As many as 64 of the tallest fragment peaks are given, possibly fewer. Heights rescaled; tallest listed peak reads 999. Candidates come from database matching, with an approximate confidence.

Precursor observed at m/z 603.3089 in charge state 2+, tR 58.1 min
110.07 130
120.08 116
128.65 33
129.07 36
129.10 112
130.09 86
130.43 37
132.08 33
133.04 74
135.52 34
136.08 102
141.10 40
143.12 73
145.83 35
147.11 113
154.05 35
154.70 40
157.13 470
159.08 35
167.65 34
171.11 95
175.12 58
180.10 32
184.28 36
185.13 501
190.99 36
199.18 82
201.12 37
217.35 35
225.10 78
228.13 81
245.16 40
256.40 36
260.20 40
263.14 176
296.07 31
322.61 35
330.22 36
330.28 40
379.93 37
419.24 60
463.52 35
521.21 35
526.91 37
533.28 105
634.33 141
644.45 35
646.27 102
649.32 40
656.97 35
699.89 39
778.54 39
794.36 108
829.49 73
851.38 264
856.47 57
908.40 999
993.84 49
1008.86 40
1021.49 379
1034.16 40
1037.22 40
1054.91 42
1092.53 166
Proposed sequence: LALGGC(cam)TNRPF - near certain, 99%
Formula: C52H84N16O15S
Matched intensity: 62%
Backbone bonds with an ion: 9 of 10
From protein: Small ribosomal subunit protein bS16m (MRPS16, Q9Y3D3)
Taxon: Homo sapiens
Observed mass: 1204.603 Da
Fragment matches: 908.40 = y8, 185.13 = b2, 157.13 = a2, 1021.49 = y9, 851.38 = y7, 263.14 = y2, 1092.53 = y10, 634.33 = y5, 120.08 = imm F, 794.36 = y6, 533.28 = y4, 171.11 = int LG, 228.13 = int LGG, 133.04 = imm C(cam), 143.12 = int LG-CO, 419.24 = y3

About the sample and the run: The sample analysed here came from Homo sapiens. The sample: clinical group: histologically normal; time: adult; material: heart; extract: basic reversed-phase peptide fractionation; method: basic reversed-phase fractionation, LTQ Orbitrap Elite; fraction: 20. Precursors were fragmented using HCD.